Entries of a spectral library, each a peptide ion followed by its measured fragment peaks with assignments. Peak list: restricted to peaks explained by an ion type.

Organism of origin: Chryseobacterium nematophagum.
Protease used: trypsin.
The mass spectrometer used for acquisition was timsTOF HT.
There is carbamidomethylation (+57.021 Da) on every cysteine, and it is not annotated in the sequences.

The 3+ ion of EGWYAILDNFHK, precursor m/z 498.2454
443.744 = 1595 [y7(2+)],
479.263 = 1798 [y8(2+)],
545.275 = 2747 [y4],
660.312 = 10000 [y5],
773.398 = 9150 [y6],
886.473 = 7515 [y7],
957.510 = 3818 [y8],
1120.576 = 1859 [y9]
ID confidence: 99%

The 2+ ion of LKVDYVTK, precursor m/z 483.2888
248.159 = 449 [y2],
323.247 = 194 [b3-H2O],
341.250 = 224 [b3],
347.225 = 189 [y3],
378.167 = 1234 [int(VDY)],
477.235 = 696 [int(VDYV)],
479.215 = 304 [int(DYVT)],
510.292 = 1100 [y4],
591.351 = 177 [a5],
607.312 = 319 [y5-H2O],
608.287 = 154 [y5-NH3],
619.344 = 430 [b5],
625.320 = 2656 [y5],
706.381 = 659 [y6-H2O],
724.388 = 10000 [y6],
852.483 = 3501 [y7],
965.566 = 1377 [prec]
ID confidence: 99%

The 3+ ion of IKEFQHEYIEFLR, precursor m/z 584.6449
435.267 = 1325 [y3],
546.300 = 1836 [y4-H2O],
564.314 = 5240 [y4],
677.398 = 7257 [y5],
746.863 = 3737 [y11-H2O(2+)],
840.458 = 7907 [y6],
969.505 = 7106 [y7],
1106.568 = 2164 [y8],
1234.623 = 1615 [y9],
1381.691 = 2762 [y10],
1510.738 = 10000 [y11],
1620.810 = 2343 [y12-H2O],
1638.829 = 8924 [y12]
ID confidence: 99%